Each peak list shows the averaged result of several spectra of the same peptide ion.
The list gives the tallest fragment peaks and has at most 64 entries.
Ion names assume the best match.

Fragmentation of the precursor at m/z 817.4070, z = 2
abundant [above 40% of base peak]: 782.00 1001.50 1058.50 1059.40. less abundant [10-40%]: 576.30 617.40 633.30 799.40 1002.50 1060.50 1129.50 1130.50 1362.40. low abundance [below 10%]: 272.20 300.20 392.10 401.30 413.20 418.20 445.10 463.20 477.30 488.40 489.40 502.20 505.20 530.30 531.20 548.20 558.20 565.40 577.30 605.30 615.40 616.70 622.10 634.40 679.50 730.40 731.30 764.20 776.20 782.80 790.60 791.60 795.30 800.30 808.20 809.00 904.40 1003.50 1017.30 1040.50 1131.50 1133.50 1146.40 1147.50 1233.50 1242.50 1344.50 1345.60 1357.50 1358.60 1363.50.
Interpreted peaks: {"272.20": "y2+", "401.30": "y3+", "488.40": "y4+", "617.40": "y5+", "1001.50": "y9+", "1058.50": "y10+", "1129.50": "y11+", "565.40": "y11++", "679.50": "y13++", "392.10": "b3+", "505.20": "b4+", "576.30": "b5+", "633.30": "b6+", "1233.50": "b12+", "1040.50": "y10-H2O+", "558.20": "b5-H2O+", "615.40": "b6-H2O+", "477.30": "a4+", "605.30": "a6+", "799.40": "b8-H2O+ or y7-H2O+", "489.40": "y4+ iso1", "577.30": "b5+ iso1", "634.40": "b6+ iso1", "1002.50": "y9+ iso1", "1059.40": "y10+ iso1", "1130.50": "y11+ iso1"}
Best match: LYDLAGPSSLESEPR (confidence 0.99)
Chemical formula: C71H112N18O26
Calculated mass: 1632.7995 Da
Bond coverage: 9 of 14
Order taken from the database: L1-Y2, P7-L10, P14-R15

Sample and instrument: The sample originates from Rattus norvegicus. The technique used to fragment the peptides was CID. Fragment m/z values are accurate only to about 0.5.